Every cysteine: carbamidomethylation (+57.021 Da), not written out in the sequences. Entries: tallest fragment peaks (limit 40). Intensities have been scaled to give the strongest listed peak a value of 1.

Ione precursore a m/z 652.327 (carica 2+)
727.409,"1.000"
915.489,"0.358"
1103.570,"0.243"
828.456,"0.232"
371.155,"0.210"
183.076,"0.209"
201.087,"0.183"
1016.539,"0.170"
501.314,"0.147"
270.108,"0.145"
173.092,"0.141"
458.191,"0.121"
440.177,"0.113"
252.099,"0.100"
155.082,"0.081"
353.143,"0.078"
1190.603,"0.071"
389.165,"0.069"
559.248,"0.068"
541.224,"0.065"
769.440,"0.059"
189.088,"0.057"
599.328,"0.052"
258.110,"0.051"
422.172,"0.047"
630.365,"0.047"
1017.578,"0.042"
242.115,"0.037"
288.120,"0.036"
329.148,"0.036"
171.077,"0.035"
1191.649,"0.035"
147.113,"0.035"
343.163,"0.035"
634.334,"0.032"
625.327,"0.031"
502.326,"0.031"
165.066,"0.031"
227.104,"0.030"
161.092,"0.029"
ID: [+42.0106]-ASSTSTPEPTRK (99%)
Modifications: acetylation on the N-terminus; Calculated mass: 1302.6416 Da; Share of listed intensity explained: 78%; Protein's organism: Homo sapiens; Precursor neutral mass: 1302.639 Da; Residues the ladder does not order: P9-R11
Fragment assignments:
y1	147.113
y4	501.314
y5	630.365
y6	727.409
y7	828.456
y8	915.489
y9	1016.539
y10	1103.570
y11	1190.603
b2	201.087
b3	288.120
b4	389.165
b2-18	183.076
b3-18	270.108
b4-18	371.155
b5-18	458.191
a2	173.092
internal ST-28	161.092
internal ST-18	171.077
internal ST	189.088
internal PE	227.104

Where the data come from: The sample was prepared from Homo sapiens. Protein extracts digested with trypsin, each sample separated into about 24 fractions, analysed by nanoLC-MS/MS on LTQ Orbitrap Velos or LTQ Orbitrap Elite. Enzyme used for proteolysis: trypsin. Fragmentation | HCD.